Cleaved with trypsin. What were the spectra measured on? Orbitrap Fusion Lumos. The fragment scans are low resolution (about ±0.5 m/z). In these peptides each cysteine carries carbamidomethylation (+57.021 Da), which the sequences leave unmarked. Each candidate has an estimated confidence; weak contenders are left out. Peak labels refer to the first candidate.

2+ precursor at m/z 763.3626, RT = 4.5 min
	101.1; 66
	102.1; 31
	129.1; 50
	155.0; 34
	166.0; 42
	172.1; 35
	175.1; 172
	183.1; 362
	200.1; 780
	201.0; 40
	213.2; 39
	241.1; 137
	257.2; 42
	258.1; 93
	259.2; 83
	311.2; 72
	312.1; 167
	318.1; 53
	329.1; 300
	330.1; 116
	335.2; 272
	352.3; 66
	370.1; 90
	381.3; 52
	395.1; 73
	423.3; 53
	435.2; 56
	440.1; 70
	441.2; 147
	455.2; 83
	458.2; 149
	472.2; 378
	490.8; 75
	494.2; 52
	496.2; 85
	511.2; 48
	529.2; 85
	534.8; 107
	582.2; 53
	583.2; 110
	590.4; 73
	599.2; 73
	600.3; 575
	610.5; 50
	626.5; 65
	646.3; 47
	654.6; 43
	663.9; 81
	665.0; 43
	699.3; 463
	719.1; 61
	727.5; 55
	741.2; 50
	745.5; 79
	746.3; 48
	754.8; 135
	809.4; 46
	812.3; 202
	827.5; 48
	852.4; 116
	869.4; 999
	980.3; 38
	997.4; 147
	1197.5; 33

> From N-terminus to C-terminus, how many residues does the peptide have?
Peptide length = 13 residues.

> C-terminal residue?
Arginine, written R.

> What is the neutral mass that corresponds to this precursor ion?
It is 1524.711 Da, since (m/z − 1.00728) × 2 gives that value.

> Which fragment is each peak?
y7 869.4, b2 200.1, y4 600.3, y5 699.3, y3 472.2, b2-NH3 183.1, b3 329.1, y2 335.2, y6 812.3, y1 175.1, b3-NH3 312.1, b4 458.2, b4-NH3 441.2, y8 997.4, y7-NH3 852.4, y4-NH3 583.2, y9 2+ 534.8, b5 529.2, y3-NH3 455.2, y11 2+ 663.9, b3-H2O 311.2, b4-H2O 440.1, y7 2+ 435.2, y4-H2O 582.2, y2-NH3 318.1, b8 827.5, b5-H2O 511.2, b8-H2O 809.4, a2 172.1, y10 1197.5

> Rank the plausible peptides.
- AQEEAQGLVQHCR [99%]

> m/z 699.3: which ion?
The ion at m/z 699.3 is y5, corresponding to the last 5 residues (VQHCR), charge 1+.